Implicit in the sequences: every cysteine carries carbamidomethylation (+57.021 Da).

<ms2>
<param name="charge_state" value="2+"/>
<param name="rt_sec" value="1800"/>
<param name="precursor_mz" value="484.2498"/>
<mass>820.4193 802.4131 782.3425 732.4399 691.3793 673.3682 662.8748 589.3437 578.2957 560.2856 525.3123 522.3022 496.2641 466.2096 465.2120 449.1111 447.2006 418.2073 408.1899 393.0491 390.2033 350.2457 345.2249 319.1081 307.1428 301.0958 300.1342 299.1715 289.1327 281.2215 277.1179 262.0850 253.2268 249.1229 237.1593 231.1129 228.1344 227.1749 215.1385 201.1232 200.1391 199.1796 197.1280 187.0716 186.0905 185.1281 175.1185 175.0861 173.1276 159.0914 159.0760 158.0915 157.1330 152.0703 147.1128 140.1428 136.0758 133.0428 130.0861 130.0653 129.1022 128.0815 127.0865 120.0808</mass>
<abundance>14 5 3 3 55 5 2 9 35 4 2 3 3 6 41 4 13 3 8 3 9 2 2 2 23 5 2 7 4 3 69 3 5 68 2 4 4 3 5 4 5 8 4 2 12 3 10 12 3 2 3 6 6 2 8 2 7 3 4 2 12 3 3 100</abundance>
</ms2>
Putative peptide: FELLGTCK - firm
Modified residues: only the fixed ones | Precursor error: +0.6 ppm | Matched intensity: 75% | Bonds covered: 7 of 7 | Neutral mass: 966.485 Da
Ion assignments: y1+ +K = 147.1128, y2+ +C = 307.1428, y3+ +T = 408.1899, y4+ +G = 465.2120, y5+ +L = 578.2957, y6+ +L = 691.3793, y7+ +E = 820.4193, b2+ +FE = 277.1179, b3+ +L = 390.2033, y1-H2O+ = 129.1022, y1-NH3+ = 130.0861, y2-H2O+ = 289.1327, y4-H2O+ = 447.2006, y5-H2O+ = 560.2856, y6-H2O+ = 673.3682, y7-H2O+ = 802.4131, a2+ = 249.1229, internal-GT = 159.0760, internal-LL-CO = 199.1796, internal-LL = 227.1749, internal-TC = 262.0850, internal-GTC-H2O = 301.0958, internal-GTC = 319.1081, immonium F = 120.0808, immonium C(cam) = 133.0428

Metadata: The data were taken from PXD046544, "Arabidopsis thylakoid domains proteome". The analysed material came from Arabidopsis thaliana. Recorded for this sample: strain: Col-0; genotype: wild type; material: thylakoid grana fraction. Digestion was done with trypsin. MS/MS on Q Exactive, fragmentation by HCD.